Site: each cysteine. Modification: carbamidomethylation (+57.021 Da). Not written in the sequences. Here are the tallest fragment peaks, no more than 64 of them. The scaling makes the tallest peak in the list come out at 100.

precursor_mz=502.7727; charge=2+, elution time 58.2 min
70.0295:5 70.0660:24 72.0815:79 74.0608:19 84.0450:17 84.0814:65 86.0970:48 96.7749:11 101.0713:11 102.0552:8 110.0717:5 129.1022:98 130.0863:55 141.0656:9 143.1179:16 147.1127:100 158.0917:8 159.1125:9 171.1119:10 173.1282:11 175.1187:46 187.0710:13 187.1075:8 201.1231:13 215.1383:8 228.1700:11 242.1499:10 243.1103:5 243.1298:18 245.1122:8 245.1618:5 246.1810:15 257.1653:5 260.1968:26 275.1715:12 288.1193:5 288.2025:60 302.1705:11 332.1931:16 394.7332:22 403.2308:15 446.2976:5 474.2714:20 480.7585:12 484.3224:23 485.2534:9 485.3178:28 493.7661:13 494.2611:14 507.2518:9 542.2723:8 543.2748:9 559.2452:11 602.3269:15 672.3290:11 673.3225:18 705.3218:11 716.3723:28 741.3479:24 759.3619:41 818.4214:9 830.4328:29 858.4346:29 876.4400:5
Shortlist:
  TDRGELSVK (confident, 98%)
Chemical formula: C41H73N13O16
Precursor mass error: +1.0 ppm
Intensity explained: 55%
Ion assignments: 72.0815: immonium V, 74.0608: a1, 84.0450: immonium E-H2O, 84.0814: immonium K-NH3, 86.0970: immonium L/I, 102.0552: immonium E, 129.1022: y1-H2O, 130.0863: y1-NH3, 147.1127: y1, 215.1383: y4-NH3++, 228.1700: y2-H2O, 246.1810: y2, 394.7332: y7++, 446.2976: y4, 493.7661: precursor-H2O++, 494.2611: precursor-NH3++, 559.2452: b5, 672.3290: b6, 741.3479: b7-H2O, 759.3619: b7, 830.4328: a8, 858.4346: b8

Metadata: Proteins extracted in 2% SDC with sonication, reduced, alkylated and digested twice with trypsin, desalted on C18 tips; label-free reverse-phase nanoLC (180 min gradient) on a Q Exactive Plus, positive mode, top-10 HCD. Recorded for this sample: organism: Synechococcus; treatment: cyanophage infection. Proteolysis: trypsin. Fragmentation was done with HCD.